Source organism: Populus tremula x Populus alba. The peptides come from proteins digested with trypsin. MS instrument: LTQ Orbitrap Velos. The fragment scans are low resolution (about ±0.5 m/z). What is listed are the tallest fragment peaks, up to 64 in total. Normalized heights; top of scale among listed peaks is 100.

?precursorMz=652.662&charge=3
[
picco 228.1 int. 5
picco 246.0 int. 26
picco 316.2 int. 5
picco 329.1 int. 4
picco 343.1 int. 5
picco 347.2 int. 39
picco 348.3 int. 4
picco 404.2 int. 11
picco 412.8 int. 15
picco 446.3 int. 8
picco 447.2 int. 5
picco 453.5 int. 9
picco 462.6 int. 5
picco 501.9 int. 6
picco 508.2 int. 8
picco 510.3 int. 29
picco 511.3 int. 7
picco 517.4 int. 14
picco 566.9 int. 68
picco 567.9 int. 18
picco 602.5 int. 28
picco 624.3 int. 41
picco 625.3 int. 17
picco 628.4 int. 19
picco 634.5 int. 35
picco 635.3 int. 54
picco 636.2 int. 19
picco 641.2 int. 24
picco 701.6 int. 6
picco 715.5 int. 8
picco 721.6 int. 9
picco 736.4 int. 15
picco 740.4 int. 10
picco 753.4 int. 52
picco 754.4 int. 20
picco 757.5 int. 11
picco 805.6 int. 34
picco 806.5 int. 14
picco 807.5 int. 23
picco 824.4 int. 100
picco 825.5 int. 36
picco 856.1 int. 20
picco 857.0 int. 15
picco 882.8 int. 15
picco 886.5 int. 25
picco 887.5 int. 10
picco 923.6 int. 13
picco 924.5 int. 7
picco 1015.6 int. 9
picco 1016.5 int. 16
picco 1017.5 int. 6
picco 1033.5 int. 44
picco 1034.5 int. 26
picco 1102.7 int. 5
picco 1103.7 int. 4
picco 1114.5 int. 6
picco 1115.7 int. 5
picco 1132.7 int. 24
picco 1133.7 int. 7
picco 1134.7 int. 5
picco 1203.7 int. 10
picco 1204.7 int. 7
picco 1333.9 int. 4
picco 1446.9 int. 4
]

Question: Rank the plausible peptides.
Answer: LNSSLLEEFVAENYTAR, probability 0.99

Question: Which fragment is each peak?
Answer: 329.1 y3-H2O | 347.2 y3 | 412.8 y7++ | 453.5 y8-H2O++ | 462.6 y8++ | 510.3 y4 | 511.3 y4 isotope | 517.4 b9++ | 566.9 b10++ | 602.5 b11++ | 624.3 y5 | 625.3 y5 isotope | 628.4 b6 | 721.6 y12++ | 736.4 y6-NH3 | 740.4 b7-NH3 | 753.4 y6 | 754.4 y6 isotope | 757.5 b7 | 805.6 b14++ | 807.5 y7-NH3 | 824.4 y7 | 825.5 y7 isotope | 856.1 b15++ or y15-H2O++ | 886.5 b8 | 887.5 b8 isotope | 923.6 y8 | 924.5 y8 isotope | 1015.6 b9-H2O | 1016.5 b9-NH3 | 1017.5 b9-NH3 isotope | 1033.5 b9 | 1034.5 b9 isotope | 1132.7 b10 | 1133.7 b10 isotope | 1203.7 b11 | 1204.7 b11 isotope | 1446.9 b13

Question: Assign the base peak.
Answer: Peak m/z 824.4 -> y7: the last 7 residues (AENYTAR), charge 1+.

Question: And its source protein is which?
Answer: Complex III subunit II (POPTR_010G036700, A0A2K1YND4, Populus trichocarpa), residues 237 to 253 (shared; other genes: 2).

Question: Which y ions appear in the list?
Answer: y3, y4, y5, y6, y7, y8 and y12.

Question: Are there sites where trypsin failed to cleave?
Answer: Missed cleavages: none.